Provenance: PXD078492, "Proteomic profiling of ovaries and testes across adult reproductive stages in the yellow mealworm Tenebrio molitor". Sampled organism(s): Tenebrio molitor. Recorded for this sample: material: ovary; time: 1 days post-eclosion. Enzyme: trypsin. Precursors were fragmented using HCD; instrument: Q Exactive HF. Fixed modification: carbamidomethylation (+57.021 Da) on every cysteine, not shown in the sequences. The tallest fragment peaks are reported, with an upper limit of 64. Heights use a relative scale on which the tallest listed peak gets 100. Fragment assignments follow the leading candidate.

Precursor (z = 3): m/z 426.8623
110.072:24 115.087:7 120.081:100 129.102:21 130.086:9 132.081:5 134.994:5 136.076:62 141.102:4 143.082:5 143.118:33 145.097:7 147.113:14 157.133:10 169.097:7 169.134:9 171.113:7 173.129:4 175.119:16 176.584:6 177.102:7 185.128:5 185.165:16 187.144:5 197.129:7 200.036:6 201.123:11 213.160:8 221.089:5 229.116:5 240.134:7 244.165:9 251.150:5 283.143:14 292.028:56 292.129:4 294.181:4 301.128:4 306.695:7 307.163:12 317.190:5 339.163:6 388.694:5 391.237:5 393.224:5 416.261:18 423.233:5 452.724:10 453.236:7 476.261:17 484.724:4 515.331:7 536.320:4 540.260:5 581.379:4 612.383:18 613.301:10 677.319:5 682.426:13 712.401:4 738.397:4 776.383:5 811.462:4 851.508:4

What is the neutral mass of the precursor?
The neutral mass is 1277.565 Da, from (m/z − 1.00728) × 3.

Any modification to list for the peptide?
Yep: oxidation on M7.

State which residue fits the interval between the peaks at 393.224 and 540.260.
The peaks are 147.036 apart, matching methionine (M) with oxidation with residue mass 147.035.

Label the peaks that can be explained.
175.12 y1 | 393.22 y3 | 540.26 y4 | 677.32 y5 | 339.16 y5^2+ | 484.72 y8^2+ | 476.26 y4-CH4SO | 307.16 y5-CH4SO^2+ | 776.38 y6-CH4SO | 452.72 y8-CH4SO^2+ | 283.14 a2 | 292.13 int. YGA | 110.07 imm. H | 120.08 imm. F | 136.08 imm. Y

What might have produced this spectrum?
{"FYGAYHM(ox)FAR": 0.95}
Likely also present: VLAAAPAAPVVAAR/3 at m/z 426.26, with 213.16 b2 | 317.19 y3 | 416.26 y4 | 515.33 y5 | 612.38 y6 | 851.51 y9